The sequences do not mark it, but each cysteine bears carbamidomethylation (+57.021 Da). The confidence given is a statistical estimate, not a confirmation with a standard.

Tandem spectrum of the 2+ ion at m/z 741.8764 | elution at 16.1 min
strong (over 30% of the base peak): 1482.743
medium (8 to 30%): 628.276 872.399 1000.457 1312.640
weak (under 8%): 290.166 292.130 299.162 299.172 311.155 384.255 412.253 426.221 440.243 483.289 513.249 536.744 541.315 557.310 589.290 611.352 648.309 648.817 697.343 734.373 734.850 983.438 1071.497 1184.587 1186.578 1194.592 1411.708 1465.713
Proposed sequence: AVQLAQMLDSHNR
Confidence: 99%
Mods: none
Molecular formula: C61H103N21O20S
Monoisotopic mass: 1481.7409 Da
Error: -1.8 ppm
Matched intensity: 90%
Cleavages seen: 10 of 12
Source protein: Single-stranded-DNA-specific exonuclease RecJ (Amuc_0051, B2ULA8)
Taxon: Akkermansia muciniphila
Precursor neutral mass: 1481.738 Da
Peak annotations: 1482.743: precursor, 872.399: y7, 1312.640: y11, 628.276: y5, 1000.457: y8, 299.172: b3, 412.253: b4, 611.352: b6, 648.817: y11-17^2 isotope, 1184.587: y10, 513.249: y4, 648.309: y11-17^2, 483.289: b5, 1071.497: y9, 426.221: y3, 1411.708: y12, 589.290: b11-17^2, 1194.592: b11, 697.343: y12-18^2, 983.438: y8-17

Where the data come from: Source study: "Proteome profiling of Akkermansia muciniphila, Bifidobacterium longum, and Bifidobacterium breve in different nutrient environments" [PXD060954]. Derived from Akkermansia muciniphila ATCC BAA-835. Sample details: strain: ATCC BAA-835; treatment: monoculture; medium: BHI base medium; material: cell pellet; time: 24 h. Digested with trypsin. The data come from timsTOF Pro.